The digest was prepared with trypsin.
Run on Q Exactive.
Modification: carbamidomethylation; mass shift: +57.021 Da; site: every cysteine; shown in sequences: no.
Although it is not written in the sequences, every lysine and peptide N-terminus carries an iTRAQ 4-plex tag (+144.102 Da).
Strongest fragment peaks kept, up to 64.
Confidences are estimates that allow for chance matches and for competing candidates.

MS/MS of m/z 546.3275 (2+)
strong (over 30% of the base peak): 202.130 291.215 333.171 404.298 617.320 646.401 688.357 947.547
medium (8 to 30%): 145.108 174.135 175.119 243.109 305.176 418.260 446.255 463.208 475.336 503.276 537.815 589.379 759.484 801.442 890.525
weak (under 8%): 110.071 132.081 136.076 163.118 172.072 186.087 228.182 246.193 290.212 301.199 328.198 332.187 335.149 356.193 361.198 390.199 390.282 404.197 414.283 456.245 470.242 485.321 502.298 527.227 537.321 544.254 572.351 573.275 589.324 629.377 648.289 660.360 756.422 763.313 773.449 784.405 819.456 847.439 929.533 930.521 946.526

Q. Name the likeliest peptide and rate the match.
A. GMLGNAIK
Chance of being right: 0.99

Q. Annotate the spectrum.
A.
ion	m/z
whole tag	145.108
GN internal	172.072
a1	174.135
NA internal	186.087
b1	202.130
GNA internal	243.109
y1	291.215
a2	305.176
b2	333.171
LGNA internal	356.193
y2	404.298
a3	418.260
b3	446.255
y3	475.336
b4	503.276
precursor-H2O²⁺	537.321
precursor-NH3²⁺	537.815
y4-NH3	572.351
a5	589.324
y4	589.379
b5	617.320
y5-NH3	629.377
y5	646.401
a6	660.360
b6	688.357
y6	759.484
a7	773.449
b7	801.442
y7	890.525